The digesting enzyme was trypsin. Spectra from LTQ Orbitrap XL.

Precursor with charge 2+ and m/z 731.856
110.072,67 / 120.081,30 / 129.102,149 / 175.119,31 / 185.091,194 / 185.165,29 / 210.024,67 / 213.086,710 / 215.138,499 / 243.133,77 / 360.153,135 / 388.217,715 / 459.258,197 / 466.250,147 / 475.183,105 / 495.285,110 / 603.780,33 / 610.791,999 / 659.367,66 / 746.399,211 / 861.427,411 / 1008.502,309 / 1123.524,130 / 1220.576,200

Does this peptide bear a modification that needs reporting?
Yes, deamidation on N6.

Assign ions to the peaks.
- imm F, 120.081
- y1-H2O, 129.102
- int. PS, 185.091
- int. PD, 213.086
- a2, 215.138
- b2, 243.133
- int. PDF, 360.153
- y4, 388.217
- y5, 459.258
- int. PDFN[Deamidated], 475.183
- y12²⁺, 610.791
- y7, 659.367
- y8, 746.399
- y9, 861.427
- y10, 1008.502
- y11, 1123.524
- y12, 1220.576

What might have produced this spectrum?
ELPDFN[Deamidated]SSLAPSGK
Confidence: 99%
Not ruled out: nothing close

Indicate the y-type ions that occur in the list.
y4, y5, y7, y8, y9, y10, y11 and y12.

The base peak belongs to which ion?
At m/z 610.791 the ion is y12²⁺, which denotes the last 12 residues (PDFNSSLAPSGK), charge 2+.

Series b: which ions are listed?
b2.

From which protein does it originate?
Acetyltransferase component of pyruvate dehydrogenase complex (aceF, Q88QZ6), residues 389 to 402.